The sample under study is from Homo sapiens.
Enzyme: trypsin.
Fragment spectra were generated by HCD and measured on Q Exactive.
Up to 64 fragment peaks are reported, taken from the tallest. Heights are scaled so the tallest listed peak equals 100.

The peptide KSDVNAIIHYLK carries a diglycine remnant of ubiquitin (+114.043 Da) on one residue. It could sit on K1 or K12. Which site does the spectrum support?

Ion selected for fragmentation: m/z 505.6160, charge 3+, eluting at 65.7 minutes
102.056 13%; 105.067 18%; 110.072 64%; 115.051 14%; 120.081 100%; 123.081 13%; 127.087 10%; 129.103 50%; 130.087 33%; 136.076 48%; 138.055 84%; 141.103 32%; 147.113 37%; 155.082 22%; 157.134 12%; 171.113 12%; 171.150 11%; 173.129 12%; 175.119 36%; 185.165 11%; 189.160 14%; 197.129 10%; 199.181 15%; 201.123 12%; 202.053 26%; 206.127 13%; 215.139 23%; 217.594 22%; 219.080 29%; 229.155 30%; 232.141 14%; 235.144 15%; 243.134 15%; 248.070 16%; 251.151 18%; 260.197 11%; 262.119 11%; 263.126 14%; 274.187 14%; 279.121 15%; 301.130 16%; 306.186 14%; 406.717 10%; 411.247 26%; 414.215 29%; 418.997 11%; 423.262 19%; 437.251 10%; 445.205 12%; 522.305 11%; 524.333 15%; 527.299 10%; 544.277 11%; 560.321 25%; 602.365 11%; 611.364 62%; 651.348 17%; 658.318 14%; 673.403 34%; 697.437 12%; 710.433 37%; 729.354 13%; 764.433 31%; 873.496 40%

The assignment to K1 agrees with y1 at 147.113, y4 at 560.321 and y5 at 673.403, while the assignment to K12 does not. Localized to K1: K[GG]SDVNAIIHYLK.

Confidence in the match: confident
Peaks accounted for: 110.072 = H immonium, 129.103 = y1-H2O, 130.087 = y1-NH3, 136.076 = Y immonium, 147.113 = y1, 260.197 = y2, 414.215 = int. IHY, 423.262 = y3, 445.205 = b3, 527.299 = int. IIHY, 544.277 = b4, 560.321 = y4, 658.318 = b5, 673.403 = y5, 729.354 = b6